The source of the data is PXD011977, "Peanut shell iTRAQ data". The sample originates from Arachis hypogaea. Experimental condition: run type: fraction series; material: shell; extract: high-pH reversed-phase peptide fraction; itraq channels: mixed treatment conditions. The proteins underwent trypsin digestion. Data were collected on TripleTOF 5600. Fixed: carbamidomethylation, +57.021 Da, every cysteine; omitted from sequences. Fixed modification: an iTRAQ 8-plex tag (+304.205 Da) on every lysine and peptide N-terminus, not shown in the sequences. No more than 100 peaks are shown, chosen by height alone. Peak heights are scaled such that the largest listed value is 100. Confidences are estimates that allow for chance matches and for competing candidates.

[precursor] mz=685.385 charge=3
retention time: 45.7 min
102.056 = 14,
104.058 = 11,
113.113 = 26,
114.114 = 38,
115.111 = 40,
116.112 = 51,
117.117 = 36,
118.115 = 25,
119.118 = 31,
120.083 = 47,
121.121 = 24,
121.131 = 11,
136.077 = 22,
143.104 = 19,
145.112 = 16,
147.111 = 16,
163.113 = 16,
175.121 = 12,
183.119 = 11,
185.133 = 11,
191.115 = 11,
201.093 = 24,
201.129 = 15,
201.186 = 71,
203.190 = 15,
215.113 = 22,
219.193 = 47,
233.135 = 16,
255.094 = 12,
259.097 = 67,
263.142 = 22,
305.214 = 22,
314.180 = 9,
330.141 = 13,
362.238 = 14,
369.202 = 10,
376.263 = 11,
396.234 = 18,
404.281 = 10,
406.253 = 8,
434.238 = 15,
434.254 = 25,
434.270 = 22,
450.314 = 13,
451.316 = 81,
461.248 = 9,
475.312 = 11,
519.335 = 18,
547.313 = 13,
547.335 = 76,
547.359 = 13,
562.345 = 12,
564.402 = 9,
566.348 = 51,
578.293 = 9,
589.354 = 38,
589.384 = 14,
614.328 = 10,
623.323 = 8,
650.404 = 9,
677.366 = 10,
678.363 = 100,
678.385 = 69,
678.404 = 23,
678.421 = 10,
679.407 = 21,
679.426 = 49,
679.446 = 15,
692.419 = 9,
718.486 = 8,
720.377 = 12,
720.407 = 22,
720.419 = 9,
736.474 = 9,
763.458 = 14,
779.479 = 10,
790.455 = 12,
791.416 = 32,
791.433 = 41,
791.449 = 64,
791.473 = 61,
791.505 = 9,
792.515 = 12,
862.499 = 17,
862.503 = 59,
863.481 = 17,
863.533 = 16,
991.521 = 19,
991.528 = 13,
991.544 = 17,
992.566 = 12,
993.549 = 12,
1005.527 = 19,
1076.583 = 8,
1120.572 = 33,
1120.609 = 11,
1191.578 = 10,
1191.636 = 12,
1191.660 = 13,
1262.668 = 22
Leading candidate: ELMLAEEAALLDK [firm]
Theoretical neutral mass: 2053.1591 Da; Neutral mass: 2053.133 Da
Assigned peaks: 451.316 = y1+ | 566.348 = y2+ | 679.426 = y3+ | 792.515 = y4+ | 863.533 = y5+ | 434.254 = b1+ | 547.335 = b2+ | 678.385 = b3+ | 791.473 = b4+ | 862.503 = b5+ | 991.544 = b6+ | 1120.572 = b7+ | 1191.636 = b8+ | 1262.668 = b9+ | 406.253 = a1+ | 519.335 = a2+ | 102.056 = imm. E | 305.214 = intact tag | 113.113 = tag reporter | 114.114 = tag reporter | 115.111 = tag reporter | 116.112 = tag reporter | 117.117 = tag reporter | 118.115 = tag reporter | 119.118 = tag reporter | 121.121 = tag reporter